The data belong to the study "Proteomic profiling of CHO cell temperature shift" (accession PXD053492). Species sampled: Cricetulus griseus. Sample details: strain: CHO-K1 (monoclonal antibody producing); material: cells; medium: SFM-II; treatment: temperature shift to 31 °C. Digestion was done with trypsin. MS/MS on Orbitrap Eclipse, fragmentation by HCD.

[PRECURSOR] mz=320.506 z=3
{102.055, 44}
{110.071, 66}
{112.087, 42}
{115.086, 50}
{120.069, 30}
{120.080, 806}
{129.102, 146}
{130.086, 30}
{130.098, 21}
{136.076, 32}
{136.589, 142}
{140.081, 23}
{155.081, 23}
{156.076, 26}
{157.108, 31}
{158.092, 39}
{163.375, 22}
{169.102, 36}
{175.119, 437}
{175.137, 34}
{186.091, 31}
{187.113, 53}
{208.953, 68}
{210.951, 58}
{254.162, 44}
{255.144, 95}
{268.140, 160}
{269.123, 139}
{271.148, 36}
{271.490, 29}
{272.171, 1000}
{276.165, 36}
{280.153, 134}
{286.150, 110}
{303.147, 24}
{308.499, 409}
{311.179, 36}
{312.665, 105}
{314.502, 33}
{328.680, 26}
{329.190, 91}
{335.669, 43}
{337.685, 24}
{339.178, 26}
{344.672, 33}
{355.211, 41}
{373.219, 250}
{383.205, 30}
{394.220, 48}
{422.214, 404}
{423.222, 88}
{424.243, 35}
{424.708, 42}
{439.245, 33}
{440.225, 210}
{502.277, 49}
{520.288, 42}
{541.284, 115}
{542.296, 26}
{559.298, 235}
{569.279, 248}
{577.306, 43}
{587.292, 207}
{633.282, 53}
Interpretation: ERPGFTPR, 99%
PTMs: none
Formula: C42H66N14O12
Theoretical neutral mass: 958.4985 Da
Share of listed intensity explained: 74%
Bond coverage: 6 of 7
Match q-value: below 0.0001
Residues the ladder does not order: E1-R2
Marked peaks: y_2 at 272.171, imm. F at 120.080, y_1 at 175.119, b_4-H2O at 422.214, y_3 at 373.219, b_5-H2O at 569.279, y_5-H2O at 559.298, b_4 at 440.225, b_5 at 587.292, b_2-H2O at 268.140, y_2++ at 136.589, b_2-NH3 at 269.123, y_5-H2O++ at 280.153, b_2 at 286.150, y_2-NH3 at 255.144, y_3++ at 187.113, y_4-H2O at 502.277, y_2-H2O at 254.162, a_1 at 102.055, y_5 at 577.306, b_6-H2O++ at 335.669, y_4 at 520.288, imm. R-NH3 at 112.087, a_3 at 355.211, y_1-NH3 at 158.092, internal-RPG at 311.179, prec-H2O+++ at 314.502, b_6++ at 344.672, y_1-H2O at 157.108, b_3 at 383.205, y_6-H2O++ at 328.680, y_6++ at 337.685, internal-PG at 155.081